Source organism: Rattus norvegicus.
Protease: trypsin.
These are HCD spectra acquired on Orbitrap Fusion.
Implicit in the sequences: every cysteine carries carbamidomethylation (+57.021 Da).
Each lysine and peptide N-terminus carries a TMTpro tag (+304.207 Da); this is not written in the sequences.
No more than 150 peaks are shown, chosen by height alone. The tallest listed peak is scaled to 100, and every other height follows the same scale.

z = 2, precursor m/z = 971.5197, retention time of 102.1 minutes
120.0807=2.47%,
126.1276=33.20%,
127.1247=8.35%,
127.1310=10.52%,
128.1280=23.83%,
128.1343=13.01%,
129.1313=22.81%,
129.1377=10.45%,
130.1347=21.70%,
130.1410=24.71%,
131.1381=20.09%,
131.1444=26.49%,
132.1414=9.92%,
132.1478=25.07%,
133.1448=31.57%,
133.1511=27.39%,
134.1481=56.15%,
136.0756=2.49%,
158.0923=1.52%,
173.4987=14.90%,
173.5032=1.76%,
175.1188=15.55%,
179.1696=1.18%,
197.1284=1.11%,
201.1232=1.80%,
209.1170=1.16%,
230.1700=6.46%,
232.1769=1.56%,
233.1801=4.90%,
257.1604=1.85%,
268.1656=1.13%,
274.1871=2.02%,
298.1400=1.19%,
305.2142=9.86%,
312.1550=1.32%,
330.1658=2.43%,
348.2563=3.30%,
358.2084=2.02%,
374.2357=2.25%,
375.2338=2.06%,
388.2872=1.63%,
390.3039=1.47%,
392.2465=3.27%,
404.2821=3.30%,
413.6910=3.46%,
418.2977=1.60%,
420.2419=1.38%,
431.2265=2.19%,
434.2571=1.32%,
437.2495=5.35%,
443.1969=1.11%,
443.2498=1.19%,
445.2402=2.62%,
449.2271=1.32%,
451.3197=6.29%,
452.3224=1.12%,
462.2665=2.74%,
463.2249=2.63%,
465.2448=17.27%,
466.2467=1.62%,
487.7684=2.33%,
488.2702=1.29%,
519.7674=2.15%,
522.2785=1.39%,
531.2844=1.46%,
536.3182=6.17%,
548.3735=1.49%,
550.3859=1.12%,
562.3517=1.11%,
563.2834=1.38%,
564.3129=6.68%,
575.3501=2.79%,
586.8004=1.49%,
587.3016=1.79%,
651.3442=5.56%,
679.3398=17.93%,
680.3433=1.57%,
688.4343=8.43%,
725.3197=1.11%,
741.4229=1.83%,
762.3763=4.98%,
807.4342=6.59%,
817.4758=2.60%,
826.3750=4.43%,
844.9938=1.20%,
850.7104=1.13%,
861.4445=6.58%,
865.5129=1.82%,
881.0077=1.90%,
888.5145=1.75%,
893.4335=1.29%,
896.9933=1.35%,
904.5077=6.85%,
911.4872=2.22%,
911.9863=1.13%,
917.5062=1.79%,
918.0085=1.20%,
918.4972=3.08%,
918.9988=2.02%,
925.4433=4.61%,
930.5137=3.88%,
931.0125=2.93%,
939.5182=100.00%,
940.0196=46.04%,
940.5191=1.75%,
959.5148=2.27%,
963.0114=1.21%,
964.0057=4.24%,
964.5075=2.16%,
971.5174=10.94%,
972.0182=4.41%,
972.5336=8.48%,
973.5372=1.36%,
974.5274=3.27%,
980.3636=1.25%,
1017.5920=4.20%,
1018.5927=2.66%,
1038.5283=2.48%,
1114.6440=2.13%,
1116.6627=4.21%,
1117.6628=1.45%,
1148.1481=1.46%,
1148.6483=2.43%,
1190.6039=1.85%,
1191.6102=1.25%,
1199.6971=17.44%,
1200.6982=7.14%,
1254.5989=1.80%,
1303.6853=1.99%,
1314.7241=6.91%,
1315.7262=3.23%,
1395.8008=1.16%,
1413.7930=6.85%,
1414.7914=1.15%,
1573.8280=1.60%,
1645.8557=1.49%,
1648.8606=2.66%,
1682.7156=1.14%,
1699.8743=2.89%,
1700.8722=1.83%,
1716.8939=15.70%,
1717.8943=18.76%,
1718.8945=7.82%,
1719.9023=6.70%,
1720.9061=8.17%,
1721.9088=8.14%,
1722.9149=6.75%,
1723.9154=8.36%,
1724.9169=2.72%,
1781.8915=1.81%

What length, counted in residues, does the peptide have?
The peptide is 14 residues long.

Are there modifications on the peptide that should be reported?
Yes, oxidation on M4.

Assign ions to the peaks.
reporter at 126.13, reporter at 127.12, reporter at 127.13, reporter at 128.13, reporter at 128.13, reporter at 129.13, reporter at 129.14, reporter at 130.13, reporter at 130.14, reporter at 131.14, reporter at 131.14, reporter at 132.14, reporter at 132.15, reporter at 133.14, reporter at 133.15, reporter at 134.15, y1-NH3 at 158.09, y1 at 175.12, y2-NH3 at 257.16, y2 at 274.19, tag ion at 305.21, internal ISE-H2O at 312.16, internal ISE at 330.17, y3-NH3 at 358.21, y3 at 375.23, a1 at 437.25, internal ISEL at 443.25, y4-NH3 at 445.24, y4 at 462.27, b1 at 465.24, b1 M+1 at 466.25, a2 at 536.32, b2 at 564.31, y5 at 575.35, a3 at 651.34, b3 at 679.34, b3 M+1 at 680.34, y6 at 688.43, b4-CH4SO at 762.38, y7 at 817.48, b4 at 826.38, b5-CH4SO at 861.44, y8 at 904.51, b5 at 925.44, parent-CH4SO++ at 939.52, parent-CH4SO++ M+1 at 940.02, parent-CH4SO++ M+2 at 940.52, parent-NH3++ at 963.01, parent++ at 971.52, parent++ M+1 at 972.02, b6-CH4SO at 974.53, y9 at 1017.59, y9 M+1 at 1018.59, b6 at 1038.53, y10 at 1116.66, y10 M+1 at 1117.66, b8-CH4SO at 1190.60, b8-CH4SO M+1 at 1191.61, y11-CH4SO at 1199.70, y11-CH4SO M+1 at 1200.70, b8 at 1254.60, b9-CH4SO at 1303.69, y12-CH4SO at 1314.72, y12-CH4SO M+1 at 1315.73, y13-CH4SO at 1413.79, y13-CH4SO M+1 at 1414.79

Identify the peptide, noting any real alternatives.
CVDM[+15.9949]VISELISTVR (prob. 99%)

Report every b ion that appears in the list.
b1, b2, b3, b4, b5, b6 and b8.

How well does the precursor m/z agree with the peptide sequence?
The m/z should be 971.5191 in theory, so the error is +0.7 ppm.